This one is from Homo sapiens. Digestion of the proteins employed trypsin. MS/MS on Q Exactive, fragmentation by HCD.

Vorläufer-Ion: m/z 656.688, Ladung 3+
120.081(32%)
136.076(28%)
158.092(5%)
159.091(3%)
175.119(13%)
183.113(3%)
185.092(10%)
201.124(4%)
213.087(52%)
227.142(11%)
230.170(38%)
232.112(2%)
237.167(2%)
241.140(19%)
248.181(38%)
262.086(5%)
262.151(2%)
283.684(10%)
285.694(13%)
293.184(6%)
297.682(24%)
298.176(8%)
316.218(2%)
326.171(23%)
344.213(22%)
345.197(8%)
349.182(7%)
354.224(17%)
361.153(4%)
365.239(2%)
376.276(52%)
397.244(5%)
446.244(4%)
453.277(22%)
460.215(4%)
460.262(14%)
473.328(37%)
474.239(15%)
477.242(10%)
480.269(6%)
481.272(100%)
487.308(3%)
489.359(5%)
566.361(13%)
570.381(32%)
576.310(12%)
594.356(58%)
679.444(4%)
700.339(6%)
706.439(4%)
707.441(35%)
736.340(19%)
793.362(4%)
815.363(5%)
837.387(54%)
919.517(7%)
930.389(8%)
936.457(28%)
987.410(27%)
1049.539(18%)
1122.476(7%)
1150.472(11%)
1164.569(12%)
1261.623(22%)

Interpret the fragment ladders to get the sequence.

The neutral mass of the precursor (m/z 656.688, 3+) is 1967.042 Da.

y series, reading in from the C-terminus, initial value water plus a proton (19.018):
y1 175.119: +156.101 = R
y2 262.151: +87.032 = S
y3 349.182: +87.031 = S
y4 477.242: +128.060 = Q
y5 576.310: +99.068 = V
y6 736.340: +160.030 = C(+57.02)
y7 837.387: +101.047 = T
y8 936.457: +99.070 = V
y9 1049.539: +113.082 = L/I
y10 1164.569: +115.030 = D
y11 1261.623: +97.054 = P
The gap from the last y ion to the whole peptide (MH+) is 706.43, which corresponds to a gap of unknown composition

The b ions, taken from the N-terminus, build up from a proton (1.007):
b1 344.213: +343.206 = N with the terminal +229.16
b2 481.272: +137.059 = H
b3 594.356: +113.084 = L/I
b4 707.441: +113.085 = L/I
b6 919.517: +212.076 = a gap (could be D + P, in either order)

Peptide match (tmt)-NHLLPDIVTC(cam)VQSSR; calc. mass 1967.046 Da. Caveat: nothing in these steps tells L from I.

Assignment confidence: 99%
Interpreted peaks:
mz,ion
158.09,y1-NH3
175.12,y1
183.11,internal VT-H2O
185.09,internal PD-CO
201.12,internal VT
213.09,internal PD
230.17,whole tag
241.14,b2(2+)
262.09,internal TC(cam)
262.15,y2
297.68,b3(2+)
316.22,a1
326.17,internal LPD
344.21,b1
349.18,y3
354.22,b4(2+)
361.15,internal VTC(cam)
453.28,a2
460.22,y4-NH3
460.26,b6(2+)
474.24,internal IVTC(cam)
477.24,y4
481.27,b2
566.36,a3
576.31,y5
594.36,b3
679.44,a4
707.44,b4
736.34,y6
837.39,y7
919.52,b6
936.46,y8
1049.54,y9
1164.57,y10
1261.62,y11